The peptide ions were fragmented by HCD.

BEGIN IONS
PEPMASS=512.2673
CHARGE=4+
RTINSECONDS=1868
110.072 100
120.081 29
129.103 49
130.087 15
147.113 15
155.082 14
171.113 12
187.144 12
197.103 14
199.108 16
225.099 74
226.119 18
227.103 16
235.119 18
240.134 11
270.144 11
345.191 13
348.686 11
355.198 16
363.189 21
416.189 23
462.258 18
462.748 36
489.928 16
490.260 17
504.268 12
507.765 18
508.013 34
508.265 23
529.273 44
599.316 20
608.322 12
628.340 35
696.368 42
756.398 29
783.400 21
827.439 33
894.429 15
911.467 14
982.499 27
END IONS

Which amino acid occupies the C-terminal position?
Lysine (K).

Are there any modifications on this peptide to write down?
None to report.

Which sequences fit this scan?
HSPEKPGAFLAQSPHVSEK
Confidence: very high, 99%

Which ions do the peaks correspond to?
- y1 +K, 147.11
- y3 +SE, 363.19
- y4 +V, 462.26
- y5 +H, 599.32
- y6 +P, 696.37
- y6(2+), 348.69
- y7 +S, 783.40
- y8 +Q, 911.47
- y9 +A, 982.50
- y14(3+), 489.93
- b2 +HS, 225.10
- b6(3+), 226.12
- y1-18, 129.10
- y1-17, 130.09
- y8-17, 894.43
- a2, 197.10
- precursor-18(4+), 507.77
- precursor-17(4+), 508.01
- int PG, 155.08
- int PE-28, 199.11
- int PE, 227.10
- int PH, 235.12
- int PEK, 355.20
- H immonium, 110.07
- F immonium, 120.08
- y14(3+)+i, 490.26
- precursor-17(4+)+i, 508.27

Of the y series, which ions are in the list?
y1, y3, y4, y5, y6, y7, y8, y9 and y14.

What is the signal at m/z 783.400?
Assignment for m/z 783.400: y7, i.e. the last 7 residues (SPHVSEK), charge 1+.

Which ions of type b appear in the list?
b2 and b6.